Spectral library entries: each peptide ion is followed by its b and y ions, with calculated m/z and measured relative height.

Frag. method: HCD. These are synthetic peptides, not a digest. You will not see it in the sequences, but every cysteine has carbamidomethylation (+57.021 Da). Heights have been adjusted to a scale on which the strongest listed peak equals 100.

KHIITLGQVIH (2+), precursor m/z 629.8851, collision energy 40
pico 156.077 intens. 100 [y1]
pico 266.161 intens. 14 [b2]
pico 269.161 intens. 18 [y2]
pico 368.229 intens. 5 [y3]
pico 379.245 intens. 11 [b3]
pico 492.329 intens. 3 [b4]
pico 496.288 intens. 2 [y4]
pico 553.309 intens. 4 [y5]
pico 593.377 intens. 2 [b5]
pico 666.393 intens. 2 [y6]
pico 706.461 intens. 2 [b6]
pico 767.441 intens. 3 [y7]
pico 880.525 intens. 4 [y8]
pico 891.541 intens. 5 [b8]
pico 990.609 intens. 2 [b9]
pico 993.609 intens. 2 [y9]

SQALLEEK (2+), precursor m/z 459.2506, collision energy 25
pico 147.113 intens. 2 [y1]
pico 216.098 intens. 45 [b2]
pico 276.155 intens. 8 [y2]
pico 287.135 intens. 13 [b3]
pico 400.219 intens. 3 [b4]
pico 405.198 intens. 6 [y3]
pico 415.735 intens. 2 [y7++]
pico 518.282 intens. 15 [y4]
pico 631.366 intens. 21 [y5]
pico 702.403 intens. 100 [y6]

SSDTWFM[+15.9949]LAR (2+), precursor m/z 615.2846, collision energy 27
pico 175.071 intens. 17 [b2]
pico 175.119 intens. 12 [y1]
pico 246.156 intens. 14 [y2]
pico 290.098 intens. 15 [b3]
pico 359.240 intens. 12 [y3]
pico 391.146 intens. 31 [b4]
pico 420.215 intens. 9 [y6++]
pico 470.739 intens. 6 [y7++]
pico 506.276 intens. 26 [y4]
pico 528.253 intens. 2 [y8++]
pico 571.769 intens. 1 [y9++]
pico 577.225 intens. 7 [b5]
pico 653.344 intens. 100 [y5]
pico 724.294 intens. 2 [b6]
pico 839.423 intens. 56 [y6]
pico 871.329 intens. 1 [b7]
pico 940.471 intens. 26 [y7]
pico 1055.498 intens. 23 [y8]

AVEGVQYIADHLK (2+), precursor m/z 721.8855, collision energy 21
pico 147.113 intens. 8 [y1]
pico 171.113 intens. 30 [b2]
pico 260.197 intens. 7 [y2]
pico 300.155 intens. 10 [b3]
pico 357.177 intens. 23 [b4]
pico 397.256 intens. 11 [y3]
pico 456.245 intens. 31 [b5]
pico 494.267 intens. 3 [y8++]
pico 512.283 intens. 14 [y4]
pico 543.801 intens. 3 [y9++]
pico 572.311 intens. 33 [y10++]
pico 583.320 intens. 25 [y5]
pico 584.304 intens. 15 [b6]
pico 592.291 intens. 1 [b11++]
pico 636.833 intens. 100 [y11++]
pico 686.367 intens. 9 [y12++]
pico 696.404 intens. 21 [y6]
pico 747.367 intens. 12 [b7]
pico 859.467 intens. 30 [y7]
pico 860.451 intens. 15 [b8]
pico 931.488 intens. 5 [b9]
pico 987.526 intens. 45 [y8]
pico 1046.515 intens. 3 [b10]
pico 1086.594 intens. 5 [y9]
pico 1143.616 intens. 19 [y10]
pico 1183.574 intens. 4 [b11]
pico 1272.658 intens. 15 [y11]
pico 1296.658 intens. 6 [b12]

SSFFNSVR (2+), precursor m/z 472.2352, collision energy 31
pico 175.071 intens. 13 [b2]
pico 175.119 intens. 9 [y1]
pico 274.187 intens. 4 [y2]
pico 311.669 intens. 2 [y5++]
pico 322.140 intens. 3 [b3]
pico 361.219 intens. 12 [y3]
pico 385.203 intens. 4 [y6++]
pico 475.262 intens. 63 [y4]
pico 622.331 intens. 100 [y5]
pico 769.399 intens. 50 [y6]
pico 856.431 intens. 6 [y7]

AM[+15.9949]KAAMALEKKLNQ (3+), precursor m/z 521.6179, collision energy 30
pico 147.076 intens. 35 [y1]
pico 219.080 intens. 15 [b2]
pico 261.119 intens. 10 [y2]
pico 310.648 intens. 2 [b6++]
pico 315.700 intens. 5 [y5++]
pico 346.167 intens. 5 [b7++]
pico 347.175 intens. 2 [b3]
pico 374.203 intens. 2 [y3]
pico 380.222 intens. 3 [y6++]
pico 402.709 intens. 2 [b8++]
pico 418.212 intens. 5 [b4]
pico 436.764 intens. 10 [y7++]
pico 472.282 intens. 7 [y8++]
pico 489.249 intens. 9 [b5]
pico 502.298 intens. 11 [y4]
pico 537.802 intens. 6 [y9++]
pico 573.321 intens. 15 [y10++]
pico 595.325 intens. 4 [b11++]
pico 608.840 intens. 52 [y11++]
pico 620.289 intens. 11 [b6]
pico 630.393 intens. 19 [y5]
pico 651.867 intens. 5 [b12++]
pico 672.887 intens. 100 [y12++]
pico 691.327 intens. 19 [b7]
pico 708.889 intens. 11 [b13++]
pico 746.405 intens. 2 [y13++]
pico 759.436 intens. 26 [y6]
pico 804.411 intens. 2 [b8]
pico 872.520 intens. 10 [y7]
pico 933.453 intens. 1 [b9]
pico 943.557 intens. 5 [y8]
pico 1074.598 intens. 2 [y9]

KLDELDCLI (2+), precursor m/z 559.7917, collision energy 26
pico 132.102 intens. 75 [y1]
pico 242.186 intens. 3 [b2]
pico 245.186 intens. 25 [y2]
pico 357.213 intens. 5 [b3]
pico 357.687 intens. 9 [b6++]
pico 405.217 intens. 5 [y3]
pico 437.702 intens. 20 [b7++]
pico 486.256 intens. 8 [b4]
pico 494.244 intens. 4 [b8++]
pico 520.244 intens. 3 [y4]
pico 599.340 intens. 19 [b5]
pico 714.367 intens. 27 [b6]
pico 874.398 intens. 100 [b7]
pico 987.482 intens. 80 [b8]

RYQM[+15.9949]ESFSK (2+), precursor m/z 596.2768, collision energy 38
pico 147.113 intens. 61 [y1]
pico 234.145 intens. 100 [y2]
pico 298.136 intens. 14 [b4++]
pico 320.172 intens. 12 [b2]
pico 362.658 intens. 7 [b5++]
pico 381.213 intens. 16 [y3]
pico 406.174 intens. 6 [b6++]
pico 448.230 intens. 39 [b3]
pico 468.245 intens. 16 [y4]
pico 595.266 intens. 23 [b4]
pico 597.288 intens. 4 [y5]
pico 724.308 intens. 28 [b5]
pico 744.323 intens. 1 [y6]
pico 811.340 intens. 38 [b6]
pico 958.409 intens. 15 [b7]
pico 1045.441 intens. 6 [b8]

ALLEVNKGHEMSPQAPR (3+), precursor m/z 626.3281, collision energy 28
pico 175.119 intens. 3 [y1]
pico 185.128 intens. 43 [b2]
pico 272.172 intens. 3 [y2]
pico 284.664 intens. 10 [y5++]
pico 298.213 intens. 10 [b3]
pico 427.255 intens. 3 [b4]
pico 471.267 intens. 3 [y4]
pico 481.775 intens. 6 [b9++]
pico 526.751 intens. 2 [y9++]
pico 546.296 intens. 19 [b10++]
pico 555.261 intens. 7 [y10++]
pico 568.320 intens. 29 [y5]
pico 611.816 intens. 3 [b11++]
pico 619.309 intens. 11 [y11++]
pico 655.352 intens. 28 [y6]
pico 676.330 intens. 19 [y12++]
pico 725.865 intens. 43 [y13++]
pico 786.393 intens. 21 [y7]
pico 790.386 intens. 80 [y14++]
pico 846.928 intens. 100 [y15++]
pico 915.435 intens. 13 [y8]
pico 1052.494 intens. 8 [y9]
pico 1109.516 intens. 10 [y10]